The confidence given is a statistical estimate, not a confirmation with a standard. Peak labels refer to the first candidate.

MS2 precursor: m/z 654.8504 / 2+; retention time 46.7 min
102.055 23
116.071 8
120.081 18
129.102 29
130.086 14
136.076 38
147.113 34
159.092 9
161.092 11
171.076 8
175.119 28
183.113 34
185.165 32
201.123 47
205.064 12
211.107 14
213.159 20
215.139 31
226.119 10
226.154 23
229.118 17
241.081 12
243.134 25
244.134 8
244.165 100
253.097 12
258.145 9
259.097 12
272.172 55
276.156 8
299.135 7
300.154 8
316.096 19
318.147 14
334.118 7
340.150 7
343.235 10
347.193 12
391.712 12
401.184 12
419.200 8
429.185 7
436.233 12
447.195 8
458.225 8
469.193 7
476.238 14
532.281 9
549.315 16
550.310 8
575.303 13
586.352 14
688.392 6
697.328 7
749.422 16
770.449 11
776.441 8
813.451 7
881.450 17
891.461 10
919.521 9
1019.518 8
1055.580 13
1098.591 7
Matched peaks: 147.11 y1, 244.17 y2, 343.24 y3, 586.35 y6, 749.42 y7, 919.52 y9, 243.13 b2, 447.20 b4, 129.10 y1-H2O, 130.09 y1-NH3, 226.15 y2-H2O, 429.19 b4-H2O, 1098.59 b11-CH4SO, 215.14 a2, 419.20 a4, 318.15 int M(+15.99)GL, 102.06 imm E, 136.08 imm Y
Peptide call: IEM(+15.99)GLYGSVVPK
Reliability: very strong, 99%
Could also be: nothing close
PTMs: oxidation on M3 | Precursor error: +5.1 ppm | Bond coverage: 8 of 11 | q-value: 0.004 | From protein: Peptidyl-prolyl cis-trans isomerase (PHATRDRAFT_44585, B7FUK7) | Position in protein: 20-31 | Taxon: Phaeodactylum tricornutum | Precursor neutral mass: 1307.686 Da

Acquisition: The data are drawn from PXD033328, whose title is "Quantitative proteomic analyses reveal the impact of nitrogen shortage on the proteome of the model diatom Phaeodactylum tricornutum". Organism of origin: Phaeodactylum tricornutum. Conditions of this sample: strain: Pt1 CCMP2561; material: cells; time: 7 days. The protease used was trypsin. The peptide ions were fragmented by HCD; the mass spectrometer was Q Exactive HF.